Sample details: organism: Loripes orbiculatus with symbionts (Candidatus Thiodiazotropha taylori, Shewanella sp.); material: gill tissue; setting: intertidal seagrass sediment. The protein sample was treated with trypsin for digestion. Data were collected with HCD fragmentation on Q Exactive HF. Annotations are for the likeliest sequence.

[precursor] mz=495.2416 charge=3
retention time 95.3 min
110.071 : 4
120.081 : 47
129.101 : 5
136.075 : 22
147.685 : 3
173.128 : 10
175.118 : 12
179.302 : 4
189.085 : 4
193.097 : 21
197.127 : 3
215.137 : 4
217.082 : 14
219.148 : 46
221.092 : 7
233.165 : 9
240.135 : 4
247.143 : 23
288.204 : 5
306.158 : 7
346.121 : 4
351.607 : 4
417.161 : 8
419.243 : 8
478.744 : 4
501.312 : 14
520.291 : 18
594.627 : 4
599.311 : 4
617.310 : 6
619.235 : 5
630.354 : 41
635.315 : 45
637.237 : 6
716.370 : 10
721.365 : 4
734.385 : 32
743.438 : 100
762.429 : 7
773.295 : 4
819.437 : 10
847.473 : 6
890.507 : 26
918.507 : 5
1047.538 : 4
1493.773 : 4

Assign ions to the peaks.
y1 at 175.118, y2 at 306.158, y3 at 419.243, y4 at 520.291, y5 at 635.315, y6 at 734.385, y7 at 847.473, y8 at 918.507, y9 at 1047.538, b2 at 221.092, y5-18 at 617.310, y6-18 at 716.370, b6-18 at 619.235, a2 at 193.097, int SEE at 346.121, int SEEA at 417.161, imm. Y at 136.075

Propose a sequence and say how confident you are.
GYSEEAIVDTIMR (0.99)

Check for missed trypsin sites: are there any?
Zero missed sites.

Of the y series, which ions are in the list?
y1, y2, y3, y4, y5, y6, y7, y8 and y9.

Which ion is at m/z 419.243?
For m/z 419.243, the assignment is y3: the last 3 residues (IMR), charge 1+.

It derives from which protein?
Phosphoribulokinase (JAZ07_12800, A0A9E4KE05, Candidatus Thiodiazotropha), residues 173 to 185; the same sequence is also encoded elsewhere (other genes: 2).